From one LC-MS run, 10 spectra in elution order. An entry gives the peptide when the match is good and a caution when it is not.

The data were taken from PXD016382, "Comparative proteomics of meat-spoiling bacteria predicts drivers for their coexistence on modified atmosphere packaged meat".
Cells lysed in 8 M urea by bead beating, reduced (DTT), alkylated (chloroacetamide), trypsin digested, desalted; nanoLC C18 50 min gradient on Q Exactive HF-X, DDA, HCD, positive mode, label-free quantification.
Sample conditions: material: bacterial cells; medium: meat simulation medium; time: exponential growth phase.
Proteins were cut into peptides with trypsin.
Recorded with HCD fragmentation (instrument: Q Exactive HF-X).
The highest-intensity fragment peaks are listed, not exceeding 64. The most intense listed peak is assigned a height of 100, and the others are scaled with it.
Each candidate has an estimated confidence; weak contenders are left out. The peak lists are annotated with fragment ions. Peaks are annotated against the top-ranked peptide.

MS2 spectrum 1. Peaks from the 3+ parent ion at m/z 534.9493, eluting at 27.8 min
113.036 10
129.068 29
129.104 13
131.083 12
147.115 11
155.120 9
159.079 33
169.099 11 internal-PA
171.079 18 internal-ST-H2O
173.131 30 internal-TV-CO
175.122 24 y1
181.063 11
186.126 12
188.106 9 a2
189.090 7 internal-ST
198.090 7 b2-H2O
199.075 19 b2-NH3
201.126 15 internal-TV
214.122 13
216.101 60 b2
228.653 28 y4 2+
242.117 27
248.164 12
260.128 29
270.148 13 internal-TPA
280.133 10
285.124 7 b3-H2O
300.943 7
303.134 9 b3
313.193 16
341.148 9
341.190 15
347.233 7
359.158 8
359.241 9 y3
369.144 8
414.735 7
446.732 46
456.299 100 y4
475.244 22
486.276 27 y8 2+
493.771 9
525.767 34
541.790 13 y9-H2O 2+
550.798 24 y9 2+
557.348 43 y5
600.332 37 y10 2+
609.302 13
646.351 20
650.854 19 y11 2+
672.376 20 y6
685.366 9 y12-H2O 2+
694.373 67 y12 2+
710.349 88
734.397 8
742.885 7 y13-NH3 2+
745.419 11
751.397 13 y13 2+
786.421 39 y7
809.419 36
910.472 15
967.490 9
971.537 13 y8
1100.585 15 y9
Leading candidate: TNSTVEK(cam)NDTPAIR
Confidence: 0.90
Other candidates: none close
Matched intensity: 54%
Cleavages seen: 12 of 13

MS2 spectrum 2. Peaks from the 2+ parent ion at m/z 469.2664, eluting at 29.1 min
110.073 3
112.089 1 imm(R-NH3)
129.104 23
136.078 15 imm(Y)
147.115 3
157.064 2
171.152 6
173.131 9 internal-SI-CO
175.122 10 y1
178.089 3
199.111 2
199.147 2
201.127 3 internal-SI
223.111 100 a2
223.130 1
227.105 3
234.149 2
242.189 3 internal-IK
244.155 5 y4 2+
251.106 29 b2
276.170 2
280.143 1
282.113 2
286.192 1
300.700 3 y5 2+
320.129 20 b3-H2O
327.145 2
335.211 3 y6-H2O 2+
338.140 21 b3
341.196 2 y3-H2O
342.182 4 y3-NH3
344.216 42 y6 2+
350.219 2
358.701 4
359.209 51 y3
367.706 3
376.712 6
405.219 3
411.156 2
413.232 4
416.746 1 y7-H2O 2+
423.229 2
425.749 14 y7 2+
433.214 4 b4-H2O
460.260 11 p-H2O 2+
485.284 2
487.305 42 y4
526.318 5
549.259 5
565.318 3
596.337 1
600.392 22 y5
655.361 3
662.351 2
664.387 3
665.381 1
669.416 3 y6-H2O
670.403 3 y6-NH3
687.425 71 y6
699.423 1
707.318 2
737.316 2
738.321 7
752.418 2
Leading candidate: SYSIKPSR
Confidence: 0.99
Other candidates: none close
Matched intensity: 80%
Cleavages seen: 6 of 7
Cleavage: one end was not made by the enzyme

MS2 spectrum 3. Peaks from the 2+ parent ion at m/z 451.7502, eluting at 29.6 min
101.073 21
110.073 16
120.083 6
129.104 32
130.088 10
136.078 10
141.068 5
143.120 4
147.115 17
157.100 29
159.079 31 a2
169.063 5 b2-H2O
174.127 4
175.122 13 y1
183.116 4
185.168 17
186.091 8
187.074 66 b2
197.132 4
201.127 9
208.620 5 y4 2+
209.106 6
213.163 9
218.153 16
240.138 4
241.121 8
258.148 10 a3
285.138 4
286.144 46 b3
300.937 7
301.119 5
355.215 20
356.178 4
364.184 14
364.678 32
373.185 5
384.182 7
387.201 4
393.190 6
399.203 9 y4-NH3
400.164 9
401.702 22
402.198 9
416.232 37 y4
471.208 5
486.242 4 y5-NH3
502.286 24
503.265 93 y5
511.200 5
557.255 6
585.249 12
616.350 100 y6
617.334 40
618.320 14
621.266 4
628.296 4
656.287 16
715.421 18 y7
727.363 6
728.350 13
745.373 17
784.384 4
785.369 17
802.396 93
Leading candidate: DAVISPGSR at M+1
Confidence: 0.99
Other candidates: none close
Matched intensity: 40%
Cleavages seen: 5 of 8

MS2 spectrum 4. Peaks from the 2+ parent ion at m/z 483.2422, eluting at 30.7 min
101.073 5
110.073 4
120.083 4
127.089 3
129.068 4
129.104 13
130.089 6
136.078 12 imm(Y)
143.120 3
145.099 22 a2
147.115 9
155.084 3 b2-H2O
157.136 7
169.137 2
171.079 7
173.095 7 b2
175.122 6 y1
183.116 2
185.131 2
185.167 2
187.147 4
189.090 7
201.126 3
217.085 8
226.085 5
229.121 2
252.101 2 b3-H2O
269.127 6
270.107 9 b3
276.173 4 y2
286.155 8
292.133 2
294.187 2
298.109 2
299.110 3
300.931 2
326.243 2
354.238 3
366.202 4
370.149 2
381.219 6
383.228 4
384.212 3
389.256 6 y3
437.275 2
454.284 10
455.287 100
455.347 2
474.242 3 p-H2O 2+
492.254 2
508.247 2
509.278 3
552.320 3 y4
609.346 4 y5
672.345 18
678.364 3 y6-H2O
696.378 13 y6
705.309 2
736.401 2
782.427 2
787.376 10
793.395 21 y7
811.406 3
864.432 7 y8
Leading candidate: TAD(-h2o)SGYLTR
Confidence: 0.90
Other candidates: none close
Matched intensity: 29%
Cleavages seen: 8 of 8

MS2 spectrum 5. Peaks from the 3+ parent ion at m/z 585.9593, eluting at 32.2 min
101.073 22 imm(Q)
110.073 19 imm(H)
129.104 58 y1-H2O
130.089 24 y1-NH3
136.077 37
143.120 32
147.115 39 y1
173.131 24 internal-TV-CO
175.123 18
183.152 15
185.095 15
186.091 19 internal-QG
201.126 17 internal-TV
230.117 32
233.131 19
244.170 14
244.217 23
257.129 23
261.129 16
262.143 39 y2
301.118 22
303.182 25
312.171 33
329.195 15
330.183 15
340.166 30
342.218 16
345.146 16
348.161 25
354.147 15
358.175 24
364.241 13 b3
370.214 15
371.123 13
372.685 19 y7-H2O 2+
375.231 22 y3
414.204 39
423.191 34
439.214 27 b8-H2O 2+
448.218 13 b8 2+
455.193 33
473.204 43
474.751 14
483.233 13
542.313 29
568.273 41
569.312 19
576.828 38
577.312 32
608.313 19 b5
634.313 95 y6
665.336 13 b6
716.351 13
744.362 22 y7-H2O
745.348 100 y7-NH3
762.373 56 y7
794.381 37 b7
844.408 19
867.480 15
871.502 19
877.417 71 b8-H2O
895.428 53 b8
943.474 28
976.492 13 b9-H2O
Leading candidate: ILHDEGETVQGSDIDK
Confidence: 0.99
Other candidates: none close
Matched intensity: 47%
Cleavages seen: 10 of 15
Cleavage: one end was not made by the enzyme

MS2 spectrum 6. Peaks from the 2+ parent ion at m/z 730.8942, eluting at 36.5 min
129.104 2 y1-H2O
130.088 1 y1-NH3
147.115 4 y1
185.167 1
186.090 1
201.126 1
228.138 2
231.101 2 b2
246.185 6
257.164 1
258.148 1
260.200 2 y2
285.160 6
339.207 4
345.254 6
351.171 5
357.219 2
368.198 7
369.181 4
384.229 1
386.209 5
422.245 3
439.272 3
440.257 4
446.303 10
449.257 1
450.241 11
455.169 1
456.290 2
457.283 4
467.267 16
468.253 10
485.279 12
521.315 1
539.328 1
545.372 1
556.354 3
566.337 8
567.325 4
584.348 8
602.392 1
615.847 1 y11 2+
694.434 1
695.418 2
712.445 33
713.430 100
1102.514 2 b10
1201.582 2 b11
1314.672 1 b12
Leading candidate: TEVTAERGEEVLK
Confidence: 0.65
Other candidates: another sequence or form [0.35]

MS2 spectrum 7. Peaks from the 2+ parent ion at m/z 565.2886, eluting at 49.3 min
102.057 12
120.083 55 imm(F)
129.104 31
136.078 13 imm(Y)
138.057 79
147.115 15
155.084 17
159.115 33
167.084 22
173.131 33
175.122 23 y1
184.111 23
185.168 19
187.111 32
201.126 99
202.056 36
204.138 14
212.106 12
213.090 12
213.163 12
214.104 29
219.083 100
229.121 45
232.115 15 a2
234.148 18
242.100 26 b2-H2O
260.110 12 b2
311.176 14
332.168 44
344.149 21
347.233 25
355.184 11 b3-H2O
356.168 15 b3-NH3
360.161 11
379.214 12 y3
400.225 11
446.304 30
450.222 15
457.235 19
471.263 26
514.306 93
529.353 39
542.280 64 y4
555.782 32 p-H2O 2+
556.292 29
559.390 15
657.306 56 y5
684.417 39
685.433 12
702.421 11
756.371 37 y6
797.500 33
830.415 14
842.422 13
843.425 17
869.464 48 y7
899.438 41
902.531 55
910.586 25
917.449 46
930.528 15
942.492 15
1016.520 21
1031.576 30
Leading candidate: QMLVDYGFR at M+1
Confidence: 0.99
Other candidates: none close
Matched intensity: 22%
Cleavages seen: 6 of 8

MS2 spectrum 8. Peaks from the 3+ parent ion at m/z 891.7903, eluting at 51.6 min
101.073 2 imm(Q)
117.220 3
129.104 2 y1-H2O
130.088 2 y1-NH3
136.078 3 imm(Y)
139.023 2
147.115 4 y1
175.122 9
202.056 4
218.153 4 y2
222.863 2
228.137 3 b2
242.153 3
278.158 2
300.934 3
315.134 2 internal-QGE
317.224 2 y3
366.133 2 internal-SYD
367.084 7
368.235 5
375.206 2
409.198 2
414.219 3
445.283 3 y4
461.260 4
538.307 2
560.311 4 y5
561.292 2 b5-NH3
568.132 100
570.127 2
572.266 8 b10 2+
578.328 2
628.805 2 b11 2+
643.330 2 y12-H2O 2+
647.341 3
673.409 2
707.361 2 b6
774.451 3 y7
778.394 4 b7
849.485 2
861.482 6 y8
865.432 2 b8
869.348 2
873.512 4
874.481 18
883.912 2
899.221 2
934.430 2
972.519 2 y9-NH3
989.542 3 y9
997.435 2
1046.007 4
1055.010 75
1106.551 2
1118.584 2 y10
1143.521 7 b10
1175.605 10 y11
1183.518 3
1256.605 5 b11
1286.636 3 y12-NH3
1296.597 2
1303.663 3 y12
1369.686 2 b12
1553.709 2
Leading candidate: INHNVEASYDLLQGEQSTLDQVAK at M+1
Confidence: 0.99
Other candidates: none close
Matched intensity: 26%
Cleavages seen: 17 of 23

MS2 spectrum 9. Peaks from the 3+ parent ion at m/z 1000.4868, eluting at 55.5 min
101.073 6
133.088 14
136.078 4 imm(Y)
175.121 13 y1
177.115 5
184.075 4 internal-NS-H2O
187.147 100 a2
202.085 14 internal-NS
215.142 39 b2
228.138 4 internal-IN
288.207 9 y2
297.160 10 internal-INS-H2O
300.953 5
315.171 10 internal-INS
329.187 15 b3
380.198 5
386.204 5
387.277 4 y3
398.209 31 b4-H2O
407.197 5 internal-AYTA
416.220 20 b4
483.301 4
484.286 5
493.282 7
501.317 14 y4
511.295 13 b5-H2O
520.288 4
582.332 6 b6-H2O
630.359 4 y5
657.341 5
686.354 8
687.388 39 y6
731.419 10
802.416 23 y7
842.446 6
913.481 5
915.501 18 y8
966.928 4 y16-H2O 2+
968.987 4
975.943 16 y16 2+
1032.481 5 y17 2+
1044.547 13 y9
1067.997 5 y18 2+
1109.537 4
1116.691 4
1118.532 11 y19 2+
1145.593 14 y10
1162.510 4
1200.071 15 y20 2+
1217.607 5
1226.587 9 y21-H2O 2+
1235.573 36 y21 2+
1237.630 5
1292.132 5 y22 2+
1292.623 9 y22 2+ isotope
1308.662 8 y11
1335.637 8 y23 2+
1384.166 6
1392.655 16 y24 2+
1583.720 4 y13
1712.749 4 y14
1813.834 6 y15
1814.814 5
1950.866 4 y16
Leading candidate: TINSIAYTAIHTEC(cam)DYTELDGENVLR at M+1
Confidence: 0.99
Other candidates: none close
Matched intensity: 82%
Cleavages seen: 23 of 25

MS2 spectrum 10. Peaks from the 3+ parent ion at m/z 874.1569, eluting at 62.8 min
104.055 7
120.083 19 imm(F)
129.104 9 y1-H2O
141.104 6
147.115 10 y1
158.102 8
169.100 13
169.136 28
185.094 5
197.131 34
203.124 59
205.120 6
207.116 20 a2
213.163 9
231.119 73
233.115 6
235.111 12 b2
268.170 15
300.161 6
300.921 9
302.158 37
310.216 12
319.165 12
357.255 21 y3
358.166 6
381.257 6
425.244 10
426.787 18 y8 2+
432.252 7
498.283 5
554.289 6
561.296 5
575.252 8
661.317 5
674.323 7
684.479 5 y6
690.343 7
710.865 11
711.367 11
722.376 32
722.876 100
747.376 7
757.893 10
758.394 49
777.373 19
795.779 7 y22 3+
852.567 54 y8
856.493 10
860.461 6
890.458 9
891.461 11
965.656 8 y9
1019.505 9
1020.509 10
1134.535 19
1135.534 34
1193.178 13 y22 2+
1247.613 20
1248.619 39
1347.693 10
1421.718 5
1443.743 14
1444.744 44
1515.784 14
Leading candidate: FSPSNFEVGFGKEEVIPALTLPLK at M+1
Confidence: 0.90
Other candidates: none close
Matched intensity: 18%
Cleavages seen: 6 of 23